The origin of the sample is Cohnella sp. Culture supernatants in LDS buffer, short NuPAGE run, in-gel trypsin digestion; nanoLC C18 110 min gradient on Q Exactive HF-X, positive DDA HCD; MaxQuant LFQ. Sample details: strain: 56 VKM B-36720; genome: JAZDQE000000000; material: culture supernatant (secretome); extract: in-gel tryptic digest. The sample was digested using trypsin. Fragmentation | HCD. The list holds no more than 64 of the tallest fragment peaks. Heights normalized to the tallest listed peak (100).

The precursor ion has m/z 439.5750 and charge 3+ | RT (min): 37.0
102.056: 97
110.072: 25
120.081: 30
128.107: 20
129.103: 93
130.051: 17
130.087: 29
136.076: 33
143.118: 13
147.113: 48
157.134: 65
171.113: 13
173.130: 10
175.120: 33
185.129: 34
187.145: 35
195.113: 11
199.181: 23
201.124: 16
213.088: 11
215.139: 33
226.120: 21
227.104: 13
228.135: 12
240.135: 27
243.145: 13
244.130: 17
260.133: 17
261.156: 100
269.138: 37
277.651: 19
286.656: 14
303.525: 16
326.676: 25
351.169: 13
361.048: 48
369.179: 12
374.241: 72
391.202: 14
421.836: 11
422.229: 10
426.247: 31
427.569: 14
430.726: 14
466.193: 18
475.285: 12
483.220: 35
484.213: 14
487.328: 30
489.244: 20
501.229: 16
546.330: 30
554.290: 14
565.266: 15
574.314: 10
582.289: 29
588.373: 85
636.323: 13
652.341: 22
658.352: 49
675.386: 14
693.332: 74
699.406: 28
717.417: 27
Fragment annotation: 147.113 = y1 +K | 261.156 = y2 +N | 374.241 = y3 +I | 487.328 = y4 +L | 588.373 = y5 +T | 717.417 = y6 +E | 501.229 = b4 | 129.103 = y1-H2O | 130.087 = y1-NH3 | 243.145 = y2-H2O | 244.130 = y2-NH3 | 699.406 = y6-H2O | 240.135 = b2-H2O | 369.179 = b3-H2O | 483.220 = b4-H2O | 582.289 = b5-H2O | 102.056 = a1
Ranked matches:
* EKENVETLINK, very strong, 99%
PTMs: none | Chemical formula: C56H97N15O21 | Monoisotopic mass: 1315.6983 Da | Explained intensity: 42% | Backbone bonds with an ion: 7 of 10 | Order taken from the database: E1-N4